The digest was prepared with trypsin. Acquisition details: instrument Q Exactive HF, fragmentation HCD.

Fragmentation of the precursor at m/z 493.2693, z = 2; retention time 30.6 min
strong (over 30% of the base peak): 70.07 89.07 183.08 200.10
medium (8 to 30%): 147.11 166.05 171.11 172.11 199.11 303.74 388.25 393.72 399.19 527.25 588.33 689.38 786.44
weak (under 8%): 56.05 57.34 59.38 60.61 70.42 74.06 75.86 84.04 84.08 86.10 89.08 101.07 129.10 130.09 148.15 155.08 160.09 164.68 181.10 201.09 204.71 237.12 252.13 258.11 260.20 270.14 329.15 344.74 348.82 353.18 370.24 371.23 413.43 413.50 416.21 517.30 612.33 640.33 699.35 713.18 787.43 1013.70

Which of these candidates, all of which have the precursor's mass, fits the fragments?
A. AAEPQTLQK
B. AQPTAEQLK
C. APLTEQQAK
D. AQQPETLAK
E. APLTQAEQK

It is B, AQPTAEQLK.

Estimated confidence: secure, 99%
Labelled peaks:
70.07  imm P
74.06  imm T
84.04  imm E-18
84.08  imm K-17
86.10  imm L/I
101.07  imm Q
129.10  y1-18
130.09  y1-17
147.11  y1
171.11  internal PT-28
172.11  a2
181.10  internal PT-18
183.08  b2-17
199.11  internal PT
200.10  b2
201.09  internal AE
252.13  internal PTA-18
258.11  internal EQ
260.20  y2
270.14  internal PTA
329.15  internal AEQ
370.24  y3-18
371.23  y3-17
388.25  y3
393.72  y7^2
399.19  internal PTAE
517.30  y4
527.25  internal PTAEQ
588.33  y5
640.33  internal PTAEQL
689.38  y6
786.44  y7